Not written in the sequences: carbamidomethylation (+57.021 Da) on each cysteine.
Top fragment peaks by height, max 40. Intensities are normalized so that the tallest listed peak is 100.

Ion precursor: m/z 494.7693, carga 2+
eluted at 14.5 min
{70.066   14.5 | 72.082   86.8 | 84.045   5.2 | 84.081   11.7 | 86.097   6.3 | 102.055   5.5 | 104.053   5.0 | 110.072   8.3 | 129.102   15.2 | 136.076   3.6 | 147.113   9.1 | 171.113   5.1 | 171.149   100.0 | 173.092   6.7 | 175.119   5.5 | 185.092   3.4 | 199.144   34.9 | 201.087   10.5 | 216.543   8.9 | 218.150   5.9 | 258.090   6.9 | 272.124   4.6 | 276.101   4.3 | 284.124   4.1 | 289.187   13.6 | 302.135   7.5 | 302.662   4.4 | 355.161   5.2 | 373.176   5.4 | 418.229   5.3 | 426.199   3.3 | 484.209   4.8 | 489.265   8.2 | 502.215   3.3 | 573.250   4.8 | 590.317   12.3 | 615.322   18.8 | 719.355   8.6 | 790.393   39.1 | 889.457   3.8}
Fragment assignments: y1 +K 147.11, y2 +A 218.15, y3 +A 289.19, y4 +E 418.23, y5 +A 489.27, y6 +T 590.32, y7 +E 719.36, y8 +A 790.39, y9 +V 889.46, b2 +VV 199.14, y1-H2O 129.10, a2 171.15, int. VA 171.11, int. TA 173.09, int. AE 201.09, int. AEA 272.12, int. AET-H2O 284.12, int. AET 302.14, V immonium 72.08, E-H2O immonium 84.05, K-NH3 immonium 84.08, E immonium 102.06
Likeliest peptide: VVAETAEAAK
Posterior probability: 99%
Modifications: none | Elemental formula: C42H73N11O16 | Monoisotopic mass: 987.5237 Da | Precursor mass error: +0.4 ppm | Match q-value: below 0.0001 | Residues whose order the peaks leave open: none

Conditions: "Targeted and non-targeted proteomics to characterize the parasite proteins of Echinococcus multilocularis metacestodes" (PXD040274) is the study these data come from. Sample from Echinococcus multilocularis. Vesicle tissue lysed in 8 M urea, reduced, alkylated, short SDS-PAGE, lane cut into five slices, in-gel trypsin digestion; nanoLC C18 40-min gradient on Q Exactive, data-dependent top-10 label-free acquisition. Conditions of this sample: material: metacestode vesicle tissue; method: nanoLC C18, Q Exactive, data-dependent label-free. Proteins were subjected to digestion with trypsin. The experiment used HCD for fragmentation.